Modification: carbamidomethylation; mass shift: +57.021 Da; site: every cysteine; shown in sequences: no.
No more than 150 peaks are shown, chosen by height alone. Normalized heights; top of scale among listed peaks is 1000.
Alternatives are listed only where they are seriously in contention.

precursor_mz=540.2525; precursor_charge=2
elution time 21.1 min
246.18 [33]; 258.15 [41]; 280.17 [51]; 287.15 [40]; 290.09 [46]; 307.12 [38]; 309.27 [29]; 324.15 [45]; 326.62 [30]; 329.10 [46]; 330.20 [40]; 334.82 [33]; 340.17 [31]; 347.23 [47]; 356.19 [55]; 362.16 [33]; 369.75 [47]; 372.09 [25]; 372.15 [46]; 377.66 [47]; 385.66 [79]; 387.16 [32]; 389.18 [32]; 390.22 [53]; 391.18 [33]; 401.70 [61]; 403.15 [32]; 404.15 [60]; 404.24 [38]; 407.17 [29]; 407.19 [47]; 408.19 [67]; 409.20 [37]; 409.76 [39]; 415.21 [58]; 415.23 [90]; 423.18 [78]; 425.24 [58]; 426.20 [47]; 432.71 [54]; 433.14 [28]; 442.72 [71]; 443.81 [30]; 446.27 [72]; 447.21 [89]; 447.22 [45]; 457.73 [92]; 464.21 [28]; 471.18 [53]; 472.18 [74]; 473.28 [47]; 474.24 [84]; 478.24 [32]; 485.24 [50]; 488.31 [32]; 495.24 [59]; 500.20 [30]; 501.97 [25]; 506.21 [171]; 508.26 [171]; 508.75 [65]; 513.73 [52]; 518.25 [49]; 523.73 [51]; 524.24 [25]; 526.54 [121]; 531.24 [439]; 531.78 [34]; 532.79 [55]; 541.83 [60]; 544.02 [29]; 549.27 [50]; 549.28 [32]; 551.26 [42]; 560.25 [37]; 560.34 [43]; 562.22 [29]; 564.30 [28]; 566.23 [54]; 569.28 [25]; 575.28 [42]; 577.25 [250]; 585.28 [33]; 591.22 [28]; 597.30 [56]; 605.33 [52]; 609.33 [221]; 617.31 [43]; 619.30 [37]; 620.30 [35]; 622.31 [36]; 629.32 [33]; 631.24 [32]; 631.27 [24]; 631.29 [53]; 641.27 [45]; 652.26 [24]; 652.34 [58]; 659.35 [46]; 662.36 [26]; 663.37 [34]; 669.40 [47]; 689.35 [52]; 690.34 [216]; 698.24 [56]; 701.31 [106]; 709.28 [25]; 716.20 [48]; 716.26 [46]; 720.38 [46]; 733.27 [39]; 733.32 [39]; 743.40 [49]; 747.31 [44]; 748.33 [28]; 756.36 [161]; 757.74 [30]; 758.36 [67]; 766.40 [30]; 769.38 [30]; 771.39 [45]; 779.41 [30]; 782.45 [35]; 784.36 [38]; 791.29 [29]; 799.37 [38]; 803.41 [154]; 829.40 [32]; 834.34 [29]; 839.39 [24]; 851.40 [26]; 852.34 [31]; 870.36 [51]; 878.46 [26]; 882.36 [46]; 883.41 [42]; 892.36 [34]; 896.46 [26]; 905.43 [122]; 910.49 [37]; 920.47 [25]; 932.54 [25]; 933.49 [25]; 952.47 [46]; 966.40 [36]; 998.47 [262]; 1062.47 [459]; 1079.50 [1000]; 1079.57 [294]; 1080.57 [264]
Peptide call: WHM[Oxidation]FDTVK
Match confidence: good
Other candidates: none found
Mods: oxidation on M3
Chemical formula: C50H70N12O13S
Intensity explained: 24%
Cleavages seen: 5 of 7
Protein: Succinate dehydrogenase flavoprotein subunit (CCNA_03642, A0A0H3CCQ9)
Neutral mass: 1078.490 Da
Marked peaks:
246.18,y2
347.23,y3
609.33,y5
756.36,y6
447.22,y7++
324.15,b2
471.18,b3
733.27,b5
834.34,b6
330.20,y3-NH3
407.19,b3-CH4SO
508.26,parent-CH4SO++
531.24,parent-H2O++
1079.50,parent
508.75,parent-CH4SO++ M+1

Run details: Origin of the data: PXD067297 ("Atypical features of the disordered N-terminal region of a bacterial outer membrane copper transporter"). The sample comes from Caulobacter vibrioides NA1000. The sample: strain: NA1000; medium: PYE. Digestion of the proteins employed trypsin. Measurements were performed with timsTOF Pro as the instrument.